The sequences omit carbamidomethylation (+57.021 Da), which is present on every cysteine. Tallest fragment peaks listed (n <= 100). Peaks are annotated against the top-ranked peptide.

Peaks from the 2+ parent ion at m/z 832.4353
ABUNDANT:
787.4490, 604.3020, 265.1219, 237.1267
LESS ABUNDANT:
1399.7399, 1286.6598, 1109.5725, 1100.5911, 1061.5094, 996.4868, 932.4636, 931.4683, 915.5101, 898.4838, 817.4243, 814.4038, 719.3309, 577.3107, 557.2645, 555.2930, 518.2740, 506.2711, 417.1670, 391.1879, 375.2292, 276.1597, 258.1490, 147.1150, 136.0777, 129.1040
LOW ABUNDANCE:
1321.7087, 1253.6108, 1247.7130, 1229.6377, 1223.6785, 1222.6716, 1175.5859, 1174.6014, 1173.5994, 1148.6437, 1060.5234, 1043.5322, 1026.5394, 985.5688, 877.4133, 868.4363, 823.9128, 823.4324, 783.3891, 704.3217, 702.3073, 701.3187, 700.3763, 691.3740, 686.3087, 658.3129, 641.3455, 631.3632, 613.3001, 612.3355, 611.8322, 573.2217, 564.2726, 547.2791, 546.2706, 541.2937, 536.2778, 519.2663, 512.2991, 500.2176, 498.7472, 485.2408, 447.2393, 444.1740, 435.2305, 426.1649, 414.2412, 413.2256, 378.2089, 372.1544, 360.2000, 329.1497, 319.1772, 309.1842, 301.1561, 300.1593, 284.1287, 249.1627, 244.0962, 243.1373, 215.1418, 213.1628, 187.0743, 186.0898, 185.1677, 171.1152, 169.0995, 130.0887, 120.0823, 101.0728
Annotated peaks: y1 +K = 147.1150, y2 +E = 276.1597, y3 +V = 375.2292, y4 +M = 506.2711, y5 +A = 577.3107, y7 +PL = 787.4490, y8 +Q = 915.5101, y10 +GQ = 1100.5911, y11 +E = 1229.6377, y12 +G = 1286.6598, y13 +L = 1399.7399, y13++ = 700.3763, b2 +TY = 265.1219, b3 +L = 378.2089, b4 +G = 435.2305, b5 +E = 564.2726, b8 +GQQ = 877.4133, y1-H2O = 129.1040, y1-NH3 = 130.0887, y2-H2O = 258.1490, y8-NH3 = 898.4838, y9-NH3 = 1026.5394, y13-H2O++ = 691.3740, b3-H2O = 360.2000, a2 = 237.1267, a5 = 536.2778, precursor-H2O++ = 823.4324, precursor-NH3++ = 823.9128, internal LG = 171.1152, internal GQ = 186.0898, internal GE = 187.0743, internal GEG = 244.0962, internal LGE = 300.1593, internal GEGQ = 372.1544, internal PLAM = 413.2256, internal PLAMV = 512.2991, internal PLAMVE = 641.3455, imm(Q) = 101.0728, imm(Y) = 136.0777
Proposed sequence: TYLGEGQQPLAMVEK
Match probability: 99%
Not ruled out: none found
Molecular formula: C73H118N18O24S | Calculated mass: 1662.8287 Da | Precursor mass error: +16.4 ppm | Source protein: Lipid II isoglutaminyl synthase (glutamine-hydrolyzing) subunit GatD (gatD, A0A2X0RZ09) | Protein positions: 155-169 | Species: Brochothrix thermosphacta

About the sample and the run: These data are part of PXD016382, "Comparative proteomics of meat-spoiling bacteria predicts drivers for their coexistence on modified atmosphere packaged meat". Conditions of this sample: material: bacterial cells; medium: meat simulation medium; time: exponential growth phase. The digest was prepared with trypsin. How were the spectra acquired? On Q Exactive HF-X, using HCD.